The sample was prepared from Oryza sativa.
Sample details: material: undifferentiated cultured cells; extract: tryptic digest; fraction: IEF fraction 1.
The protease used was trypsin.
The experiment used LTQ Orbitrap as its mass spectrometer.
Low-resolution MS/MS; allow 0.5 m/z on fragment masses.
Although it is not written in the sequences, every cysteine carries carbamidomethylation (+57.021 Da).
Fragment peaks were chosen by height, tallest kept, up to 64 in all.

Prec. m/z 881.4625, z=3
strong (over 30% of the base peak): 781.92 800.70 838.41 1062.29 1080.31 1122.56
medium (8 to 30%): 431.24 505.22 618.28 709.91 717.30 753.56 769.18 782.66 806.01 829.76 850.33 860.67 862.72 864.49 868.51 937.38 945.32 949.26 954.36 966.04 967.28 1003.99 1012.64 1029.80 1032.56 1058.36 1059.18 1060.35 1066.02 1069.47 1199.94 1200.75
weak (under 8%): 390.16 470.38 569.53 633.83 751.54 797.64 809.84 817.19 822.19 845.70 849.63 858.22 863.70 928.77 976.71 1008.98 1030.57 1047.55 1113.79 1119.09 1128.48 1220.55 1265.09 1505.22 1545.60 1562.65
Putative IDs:
1. LATIPSSVVVLGPDNFDSIVLDENK 0.99
Calculated mass: 2641.3851 Da
Mass error: -7.3 ppm
Matched intensity: 50%
Cleavages seen: 12 of 24
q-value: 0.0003
Neutral mass: 2641.366 Da
Residues whose order the peaks leave open: A2-I4, P5-V8, P13-F16, D17-I19, E23-K25
Peak labels: 390.16 -> y3, 505.22 -> y4, 569.53 -> b12²⁺, 618.28 -> y5, 717.30 -> y6, 753.56 -> y13²⁺, 769.18 -> b8, 781.92 -> y14²⁺, 806.01 -> b16²⁺, 838.41 -> y15²⁺, 850.33 -> b9-H2O, 868.51 -> b9, 937.38 -> y17²⁺, 954.36 -> b19-H2O²⁺, 967.28 -> b10, 1003.99 -> b20-H2O²⁺, 1032.56 -> y9, 1069.47 -> b21²⁺, 1080.31 -> b11, 1122.56 -> y21²⁺, 1220.55 -> y23-H2O²⁺, 1265.09 -> y24²⁺, 1545.60 -> y14-NH3, 1562.65 -> y14